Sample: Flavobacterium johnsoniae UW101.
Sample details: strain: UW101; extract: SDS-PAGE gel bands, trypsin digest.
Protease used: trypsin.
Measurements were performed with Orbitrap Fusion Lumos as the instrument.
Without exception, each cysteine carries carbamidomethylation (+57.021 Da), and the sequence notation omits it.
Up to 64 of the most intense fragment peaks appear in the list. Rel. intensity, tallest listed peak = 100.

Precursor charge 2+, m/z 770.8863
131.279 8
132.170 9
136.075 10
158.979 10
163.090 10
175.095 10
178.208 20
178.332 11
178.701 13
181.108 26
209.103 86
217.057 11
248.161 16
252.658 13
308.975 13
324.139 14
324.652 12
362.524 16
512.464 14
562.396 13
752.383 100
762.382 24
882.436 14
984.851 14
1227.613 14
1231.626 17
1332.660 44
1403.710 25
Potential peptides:
* HATGSVVTEFYTTK (0.90)
Mods: none | Calculated monoisotopic mass: 1539.7569 Da | Mass error: +0.7 ppm | Bond coverage: 5 of 13 | Protein: Uncharacterized protein (Fjoh_0601, A5FMD1)
Fragment annotation: 136.075 immonium Y | 181.108 a2 | 209.103 b2 | 248.161 y2 | 762.382 precursor-NH3²⁺ | 882.436 b9 | 1231.626 y11 | 1332.660 y12 | 1403.710 y13